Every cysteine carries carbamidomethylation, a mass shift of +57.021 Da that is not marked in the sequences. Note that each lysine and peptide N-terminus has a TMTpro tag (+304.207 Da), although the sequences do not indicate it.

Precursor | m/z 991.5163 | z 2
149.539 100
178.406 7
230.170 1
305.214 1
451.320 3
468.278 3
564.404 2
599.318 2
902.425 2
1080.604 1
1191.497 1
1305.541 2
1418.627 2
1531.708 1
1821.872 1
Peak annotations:
- y1, 451.320
- y2, 564.404
- y6, 1080.604
- b1, 468.278
- b2, 599.318
- b5, 902.425
- b7, 1191.497
- b8, 1305.541
- b9, 1418.627
- b10, 1531.708
- whole tag, 305.214
Candidate peptides:
1. YMSTDCENLLK (very likely)
PTMs: only the fixed ones | Explained intensity: 15% | Backbone bonds with an ion: 7 of 10 | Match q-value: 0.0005 | Measured neutral mass: 1981.018 Da | Order not shown by the fragments: S3-D5, C6-E7

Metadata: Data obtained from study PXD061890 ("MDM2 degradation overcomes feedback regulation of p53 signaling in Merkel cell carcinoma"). Taxon: Homo sapiens. The protease used was trypsin. Precursors were fragmented using HCD; instrument: Orbitrap Fusion Lumos.